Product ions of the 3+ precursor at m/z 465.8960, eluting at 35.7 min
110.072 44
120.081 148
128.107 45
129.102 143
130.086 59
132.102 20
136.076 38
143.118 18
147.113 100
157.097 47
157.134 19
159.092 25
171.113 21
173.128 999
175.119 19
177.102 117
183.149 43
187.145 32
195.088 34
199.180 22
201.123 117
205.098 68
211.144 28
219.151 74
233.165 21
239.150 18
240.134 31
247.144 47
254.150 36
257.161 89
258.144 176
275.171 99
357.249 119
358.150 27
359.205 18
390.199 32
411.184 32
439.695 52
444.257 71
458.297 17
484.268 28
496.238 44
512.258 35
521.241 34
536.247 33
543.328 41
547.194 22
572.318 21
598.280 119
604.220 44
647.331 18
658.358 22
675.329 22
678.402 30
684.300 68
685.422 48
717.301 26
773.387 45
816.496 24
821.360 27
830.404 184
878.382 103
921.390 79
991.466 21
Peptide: SIGFIGHYMDQK
ID confidence: 0.99
Next best: none
PTMs: none; Molecular formula: C63H94N16O18S; Calculated monoisotopic mass: 1394.6653 Da; Error: +0.6 ppm; Protein match: ATP-citrate synthase (PSYICH_LOCUS3022, A0A9P0CK62); Position in protein: 1064-1075; Observed mass: 1394.666 Da
What each peak is:
m/z 173.128: a2
m/z 258.144: b3
m/z 120.081: imm F
m/z 129.102: y1-H2O
m/z 598.280: y10++
m/z 177.102: int GF-CO
m/z 201.123: b2
m/z 878.382: y7
m/z 147.113: y1
m/z 275.171: y2
m/z 257.161: y2-H2O
m/z 684.300: y5
m/z 205.098: int GF
m/z 130.086: y1-NH3
m/z 439.695: y7++
m/z 496.238: y8++
m/z 110.072: imm H
m/z 136.076: imm Y
m/z 195.088: int GH
m/z 521.241: y4
m/z 390.199: y3
m/z 411.184: y6++
m/z 240.134: b3-H2O
m/z 821.360: y6
m/z 358.150: int GHY
m/z 547.194: int HYMD
m/z 991.466: y8
m/z 171.113: int IG
m/z 143.118: int IG-CO
Likely interfering peptide: VGDDWPLK, charge 2, m/z 465.24; its peaks: b2 157.097, y3 357.249, y4 543.328, y5 658.358, y6 773.387, y7 830.404

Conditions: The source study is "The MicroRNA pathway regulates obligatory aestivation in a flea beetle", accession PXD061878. The sample originates from Psylliodes chrysocephalus. Sample details: material: whole body, adult females (pool of 4). Proteolysis: trypsin. Mass spectrometer Q Exactive, fragmentation HCD.